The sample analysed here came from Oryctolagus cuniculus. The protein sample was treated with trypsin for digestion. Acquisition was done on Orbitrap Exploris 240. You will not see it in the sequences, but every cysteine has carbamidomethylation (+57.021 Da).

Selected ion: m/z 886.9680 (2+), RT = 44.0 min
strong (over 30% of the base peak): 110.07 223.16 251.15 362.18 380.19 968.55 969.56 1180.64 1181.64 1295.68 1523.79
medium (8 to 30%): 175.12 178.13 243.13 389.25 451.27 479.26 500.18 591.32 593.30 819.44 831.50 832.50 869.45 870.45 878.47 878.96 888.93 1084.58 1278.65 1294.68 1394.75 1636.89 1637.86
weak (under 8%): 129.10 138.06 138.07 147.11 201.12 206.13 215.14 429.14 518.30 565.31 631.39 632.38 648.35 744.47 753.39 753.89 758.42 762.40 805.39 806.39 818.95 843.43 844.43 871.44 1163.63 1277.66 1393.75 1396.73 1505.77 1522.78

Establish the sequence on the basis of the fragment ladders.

Taking the precursor at m/z 886.9680 with its charge of 2+, we get a neutral mass of 1771.921 Da.

In the y series, reading runs from the C-terminus and begins at water plus a proton (19.018):
y1 175.12: +156.10 = R
y3 389.25: +214.13 = tentatively L/I + T, order unknown
y4 518.30: +129.05 = E
y6 744.47: +226.17 = possibly L/I + L/I
y7 831.50: +87.03 = S
y8 968.55: +137.05 = H
y10 1180.64: +212.09 = tentatively D + P, order unknown
y11 1294.68: +114.04 = N
y12 1393.75: +99.07 = V
y13 1522.78: +129.03 = E
Difference between MH+ and the last y ion: 250.15 = tentatively H + L/I, order unknown

Reading the b ions from the N-terminus, with a proton (1.007) as the start:
b2 251.15: +250.14 = tentatively H + L/I, order unknown
b3 380.19: +129.04 = E
b4 479.26: +99.07 = V
b5 593.30: +114.04 = N
b7 805.39: +212.09 = tentatively D + P, order unknown

Sequence with mass gaps: (250.14 Da)EVN(212.09 Da)HS(226.17 Da)E(214.13 Da)R.

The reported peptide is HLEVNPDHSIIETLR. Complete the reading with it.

250.14 = HL (calculated 250.143)
212.09 = PD (calculated 212.080)
226.17 = II (calculated 226.168)
214.13 = TL (calculated 214.132)
Total: 1771.922 Da calculated, 1771.921 Da from the precursor.

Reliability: 99%
Identified fragments: imm. H 110.07, y1 175.12, SI internal 201.12, TL internal 215.14, a2 223.16, LE internal 243.13, b2 251.15, b3-18 362.18, b3 380.19, y3 389.25, a4 451.27, b4 479.26, y4 518.30, a5 565.31, b5 593.30, y6 744.47, b7 805.39, y7 831.50, y8 968.55, y10 1180.64, y11-17 1277.66, y11 1294.68, y12 1393.75, y13-17 1505.77, y13 1522.78